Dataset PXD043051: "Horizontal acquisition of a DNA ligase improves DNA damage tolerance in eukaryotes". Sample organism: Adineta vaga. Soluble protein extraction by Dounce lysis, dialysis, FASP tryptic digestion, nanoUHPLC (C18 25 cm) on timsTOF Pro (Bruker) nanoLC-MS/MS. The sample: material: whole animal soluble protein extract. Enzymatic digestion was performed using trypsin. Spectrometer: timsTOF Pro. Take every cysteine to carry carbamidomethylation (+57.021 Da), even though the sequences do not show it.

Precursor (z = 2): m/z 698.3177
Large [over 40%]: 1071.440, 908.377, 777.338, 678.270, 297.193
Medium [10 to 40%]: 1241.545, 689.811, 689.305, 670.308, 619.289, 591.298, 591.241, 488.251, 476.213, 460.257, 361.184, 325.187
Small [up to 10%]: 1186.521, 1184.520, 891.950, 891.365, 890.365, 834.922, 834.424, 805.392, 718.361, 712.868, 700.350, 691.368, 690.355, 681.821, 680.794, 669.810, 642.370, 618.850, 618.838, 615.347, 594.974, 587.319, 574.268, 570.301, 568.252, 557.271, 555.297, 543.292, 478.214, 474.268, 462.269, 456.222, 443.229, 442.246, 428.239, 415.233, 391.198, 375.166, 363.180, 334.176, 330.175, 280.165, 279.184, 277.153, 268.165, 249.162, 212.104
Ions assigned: y3+ +GER = 361.184, y4+ +D = 476.213, y5+ +D = 591.241, y6+ +S = 678.270, y7+ +V = 777.338, y8+ +M = 908.377, y9+ +Y = 1071.440, y10+ +L = 1184.520, y11+ +G = 1241.545, y12++ +P = 669.810, b3+ +GPG = 212.104, b4+ +L = 325.187, b5+ +Y = 488.251, b6+ +M = 619.289, b7+ +V = 718.361, b8+ +S = 805.392, y8-H2O+ = 890.365, y8-NH3+ = 891.365, b7-H2O+ = 700.350, a4+ = 297.193, a5+ = 460.257, a6+ = 591.298, precursor-H2O++ = 689.305, precursor-NH3++ = 689.811, internal LY-CO = 249.162, internal PGL = 268.165, internal LY = 277.153, internal GLY = 334.176, y12++ iso1 = 670.308
Potential peptides:
1. GPGLYMVSDDGER [99%]
Modified residues: none
Precursor mass error: +5.2 ppm
Neutral mass: 1394.621 Da